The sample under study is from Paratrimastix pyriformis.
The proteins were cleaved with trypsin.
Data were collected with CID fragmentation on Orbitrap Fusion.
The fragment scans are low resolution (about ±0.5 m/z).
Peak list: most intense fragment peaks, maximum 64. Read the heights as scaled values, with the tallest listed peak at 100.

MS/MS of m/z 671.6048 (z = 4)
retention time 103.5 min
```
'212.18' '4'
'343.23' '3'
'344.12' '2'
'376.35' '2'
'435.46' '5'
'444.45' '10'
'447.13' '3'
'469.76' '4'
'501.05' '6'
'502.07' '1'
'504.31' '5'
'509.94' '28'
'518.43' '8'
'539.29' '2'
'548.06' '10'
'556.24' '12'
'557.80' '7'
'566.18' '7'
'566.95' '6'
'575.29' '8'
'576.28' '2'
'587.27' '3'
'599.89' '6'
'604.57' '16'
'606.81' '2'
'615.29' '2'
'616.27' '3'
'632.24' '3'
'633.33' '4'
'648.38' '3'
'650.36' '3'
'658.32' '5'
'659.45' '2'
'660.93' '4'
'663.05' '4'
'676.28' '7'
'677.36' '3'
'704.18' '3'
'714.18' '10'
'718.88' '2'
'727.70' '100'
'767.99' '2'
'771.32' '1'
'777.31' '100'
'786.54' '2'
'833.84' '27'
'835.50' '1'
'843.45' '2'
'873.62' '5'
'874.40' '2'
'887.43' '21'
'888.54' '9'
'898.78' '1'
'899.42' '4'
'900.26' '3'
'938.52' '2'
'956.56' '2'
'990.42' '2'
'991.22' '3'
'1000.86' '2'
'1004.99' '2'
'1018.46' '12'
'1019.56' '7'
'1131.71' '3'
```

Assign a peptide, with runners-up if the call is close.
(tmt)-DTETPNMLVDMIRPHAEQK(tmt) (0.99)

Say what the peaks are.
376.35 (y1 +K(tmt)); 504.31 (y2 +Q); 633.33 (y3 +E); 938.52 (y6 +PHA); 469.76 (y6++); 548.06 (y7++ +R); 604.57 (y8++ +I); 777.31 (y11++ +VDM); 833.84 (y12++ +L); 556.24 (y12+++); 575.29 (b3 +(tmt)-DTE); 676.28 (b4 +T); 887.43 (b6 +PN); 444.45 (b6++); 1018.46 (b7 +M); 509.94 (b7++); 873.62 (b13++); 658.32 (b4-H2O); 727.70 (y10++ or b17+++); 576.28 (b3 isotope); 659.45 (b4-H2O isotope); 677.36 (b4 isotope); 888.54 (b6 isotope); 1019.56 (b7 isotope)